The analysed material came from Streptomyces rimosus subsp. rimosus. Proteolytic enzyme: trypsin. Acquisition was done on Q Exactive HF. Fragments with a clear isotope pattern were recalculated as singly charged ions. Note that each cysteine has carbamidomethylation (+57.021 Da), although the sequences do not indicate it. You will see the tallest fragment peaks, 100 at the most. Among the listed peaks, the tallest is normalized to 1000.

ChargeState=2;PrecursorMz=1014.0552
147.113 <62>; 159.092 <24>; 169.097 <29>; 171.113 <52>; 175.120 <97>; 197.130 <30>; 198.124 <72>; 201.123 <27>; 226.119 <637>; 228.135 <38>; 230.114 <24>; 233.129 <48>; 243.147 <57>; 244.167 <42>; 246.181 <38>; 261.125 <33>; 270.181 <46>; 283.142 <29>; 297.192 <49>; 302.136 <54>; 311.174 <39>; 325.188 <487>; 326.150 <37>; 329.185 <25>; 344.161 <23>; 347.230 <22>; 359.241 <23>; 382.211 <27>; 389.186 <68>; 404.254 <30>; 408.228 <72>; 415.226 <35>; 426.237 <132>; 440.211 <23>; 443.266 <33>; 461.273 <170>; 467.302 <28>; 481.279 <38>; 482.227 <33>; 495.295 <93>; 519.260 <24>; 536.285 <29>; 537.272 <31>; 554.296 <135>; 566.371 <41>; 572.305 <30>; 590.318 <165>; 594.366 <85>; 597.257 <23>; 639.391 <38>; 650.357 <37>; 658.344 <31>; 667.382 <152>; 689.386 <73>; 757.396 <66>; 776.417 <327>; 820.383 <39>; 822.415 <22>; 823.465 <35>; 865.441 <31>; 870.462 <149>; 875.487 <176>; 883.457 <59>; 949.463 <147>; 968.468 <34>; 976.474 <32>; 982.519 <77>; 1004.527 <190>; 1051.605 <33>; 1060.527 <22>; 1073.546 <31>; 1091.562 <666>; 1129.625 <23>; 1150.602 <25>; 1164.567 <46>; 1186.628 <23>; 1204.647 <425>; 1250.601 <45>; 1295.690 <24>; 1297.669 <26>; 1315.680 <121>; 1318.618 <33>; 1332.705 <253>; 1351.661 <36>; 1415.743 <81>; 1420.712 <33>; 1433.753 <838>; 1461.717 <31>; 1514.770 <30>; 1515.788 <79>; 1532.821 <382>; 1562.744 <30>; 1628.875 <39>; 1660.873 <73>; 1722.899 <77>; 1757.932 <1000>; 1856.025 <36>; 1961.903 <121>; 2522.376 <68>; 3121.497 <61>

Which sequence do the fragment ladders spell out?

The precursor sits at m/z 1014.0552 with charge 2+, so the neutral mass is 2026.096 Da.

y series, C-terminal end first, starting from the mass of water plus a proton (19.018):
y1 147.113: +128.095 = K
y2 246.181: +99.068 = V
y3 347.230: +101.049 = T
y4 404.254: +57.024 = G
y5 461.273: +57.019 = G
y6 590.318: +129.045 = E
y7 689.386: +99.068 = V
y8 776.417: +87.031 = S
y9 875.487: +99.070 = V
y10 1004.527: +129.040 = E
y11 1091.562: +87.035 = S
y12 1204.647: +113.085 = L/I
y13 1332.705: +128.058 = Q
y14 1433.753: +101.048 = T
y15 1532.821: +99.068 = V
y16 1660.873: +128.052 = Q
y17 1757.932: +97.059 = P
Last y ion to MH+: 269.17 = a mass that would fit L/I + R

With a proton (1.007) as the starting point, the b ladder from the N-terminus reads:
b2 171.113: +170.106 = a mass that would fit A + V, or G + L/I
b3 270.181: +99.068 = V
b5 495.295: +225.114 = a mass that would fit P + Q
b6 594.366: +99.071 = V
b8 823.465: +229.099 = a mass that would fit Q + T

Together the steps give (170.106 Da)VPQVTQLSEVSVEGGTVK, with each open stretch written as its mass. Any L could be I.

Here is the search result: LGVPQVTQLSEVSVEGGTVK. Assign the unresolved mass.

170.106: LG, 170.106 by calculation
Total: 2026.095 Da calculated, 2026.096 Da from the precursor.

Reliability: firm, 99%
Fragment ions:
- y1 +K, 147.11
- y2 +V, 246.18
- y3 +T, 347.23
- y4 +G, 404.25
- y5 +G, 461.27
- y6 +E, 590.32
- y7 +V, 689.39
- y8 +S, 776.42
- y9 +V, 875.49
- y10 +E, 1004.53
- y11 +S, 1091.56
- y12 +L, 1204.65
- y13 +Q, 1332.71
- y14 +T, 1433.75
- y15 +V, 1532.82
- y16 +Q, 1660.87
- y17 +P, 1757.93
- b2 +LG, 171.11
- b3 +V, 270.18
- b5 +PQ, 495.30
- b6 +V, 594.37
- b8 +TQ, 823.47
- y5-H2O, 443.27
- y6-H2O, 572.31
- y11-H2O, 1073.55
- y12-H2O, 1186.63
- y13-NH3, 1315.68
- y13-NH3²⁺, 658.34
- y14-H2O, 1415.74
- y15-NH3, 1515.79
- y17-H2O²⁺, 870.46
- a5, 467.30
- a6, 566.37
- VP internal, 197.13
- PQ-CO internal, 198.12
- VT internal, 201.12
- PQ internal, 226.12
- QV internal, 228.14
- TQ internal, 230.11
- QVT-H2O internal, 311.17
- VPQ internal, 325.19
- QVT internal, 329.19
- GVPQ internal, 382.21
- PQVT internal, 426.24
- PQVTQ internal, 554.30
- PQVTQL internal, 667.38